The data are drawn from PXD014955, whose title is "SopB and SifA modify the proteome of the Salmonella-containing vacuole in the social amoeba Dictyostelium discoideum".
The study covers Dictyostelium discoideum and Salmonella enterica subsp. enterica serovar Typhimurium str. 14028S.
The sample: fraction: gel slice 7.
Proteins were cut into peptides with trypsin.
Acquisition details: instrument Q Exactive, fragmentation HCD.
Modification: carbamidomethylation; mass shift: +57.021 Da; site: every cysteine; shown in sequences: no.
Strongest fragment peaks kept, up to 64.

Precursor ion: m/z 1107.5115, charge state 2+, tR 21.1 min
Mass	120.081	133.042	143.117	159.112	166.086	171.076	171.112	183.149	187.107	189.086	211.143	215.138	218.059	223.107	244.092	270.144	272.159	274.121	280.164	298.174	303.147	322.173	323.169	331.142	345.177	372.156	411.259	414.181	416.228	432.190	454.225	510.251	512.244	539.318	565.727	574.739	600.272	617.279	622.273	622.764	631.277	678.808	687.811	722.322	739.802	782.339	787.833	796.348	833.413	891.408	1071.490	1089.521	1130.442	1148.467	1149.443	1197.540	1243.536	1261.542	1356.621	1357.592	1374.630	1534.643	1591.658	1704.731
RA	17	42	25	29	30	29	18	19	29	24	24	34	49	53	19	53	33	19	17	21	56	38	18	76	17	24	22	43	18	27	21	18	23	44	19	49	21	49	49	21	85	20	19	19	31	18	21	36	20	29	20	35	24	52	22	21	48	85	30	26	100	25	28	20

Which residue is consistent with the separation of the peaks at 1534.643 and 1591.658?
Observed difference: 57.015. Matching residue: glycine (G). Residue mass: 57.021.

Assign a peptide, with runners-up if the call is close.
ELM(+15.99)QYTHDNILCGITSVGF
Probability correct: 99%
Runners-up: none

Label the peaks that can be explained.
[(120.081, "imm. F"), (133.042, "imm. C(cam)"), (143.117, "int GI-28"), (159.112, "int SV-28"), (166.086, "y1"), (171.076, "int TS-18"), (171.112, "int GI"), (187.107, "int SV"), (189.086, "int TS"), (215.138, "a2"), (218.059, "int CG"), (223.107, "y2"), (272.159, "int GIT"), (274.121, "int LC"), (322.173, "y3"), (331.142, "int LCG"), (345.177, "int TSVG"), (372.156, "b3-18"), (432.190, "int CGIT"), (454.225, "b4-64"), (510.251, "y5"), (565.727, "b9-18^2"), (574.739, "b9^2"), (622.273, "b10-18^2"), (622.764, "b10-17^2"), (631.277, "b10^2"), (678.808, "b11-18^2"), (687.811, "b11^2"), (782.339, "b6"), (787.833, "b13-17^2"), (796.348, "b13^2"), (1130.442, "b9-18"), (1148.467, "b9"), (1243.536, "b10-18"), (1261.542, "b10"), (1356.621, "b11-18"), (1357.592, "b11-17"), (1374.630, "b11"), (1534.643, "b12"), (1591.658, "b13")]

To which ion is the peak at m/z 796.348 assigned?
m/z 796.348 is due to b13^2, that is, the first 13 residues (ELMQYTHDNILCG), charge 2+.

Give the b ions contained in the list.
b6, b9, b10, b11, b12 and b13.

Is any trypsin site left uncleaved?
No site was missed.